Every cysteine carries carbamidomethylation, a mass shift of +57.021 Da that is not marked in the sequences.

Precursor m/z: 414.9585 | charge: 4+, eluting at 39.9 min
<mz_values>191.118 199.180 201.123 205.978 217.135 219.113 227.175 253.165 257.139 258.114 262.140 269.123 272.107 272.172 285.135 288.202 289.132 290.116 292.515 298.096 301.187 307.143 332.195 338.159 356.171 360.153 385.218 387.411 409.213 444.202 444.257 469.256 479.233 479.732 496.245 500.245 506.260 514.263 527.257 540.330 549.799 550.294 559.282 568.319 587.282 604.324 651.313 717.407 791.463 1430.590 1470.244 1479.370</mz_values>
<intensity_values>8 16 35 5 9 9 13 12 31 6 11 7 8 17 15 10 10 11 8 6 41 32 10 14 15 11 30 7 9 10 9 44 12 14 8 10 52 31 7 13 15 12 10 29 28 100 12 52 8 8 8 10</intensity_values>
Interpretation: DLRDSIERLDHCK - very high
Mods: only the fixed ones | Monoisotopic mass: 1655.8050 Da | Precursor mass error: -0.0 ppm | Intensity explained: 29% | Backbone bonds with an ion: 7 of 12 | From protein: Uncharacterized protein (LMXM_14_1220, E9APW9)
Peak identities:
307.143 y2+
444.202 y3+
479.233 y7++
385.218 b3+
500.245 b4+
587.282 b5+
549.799 b9++
289.132 y2-H2O+
290.116 y2-NH3+
527.257 y8-NH3++
285.135 b5-H2O++
201.123 a2+
559.282 a5+
514.263 internal-ERLD
479.732 y7++ 13C

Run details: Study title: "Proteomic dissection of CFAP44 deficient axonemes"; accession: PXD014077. Sample species: Leishmania mexicana MHOM/GT/2001/U1103. Recorded for this sample: strain: MHOM/GT/2001/U1103 Cas9 T7; material: flagellar skeletons (axonemes) of promastigotes; genotype: parental (Cas9 T7); extract: detergent- and salt-insoluble flagellar skeleton fraction. Digestion: trypsin. Mass spectrometer Q Exactive, fragmentation HCD.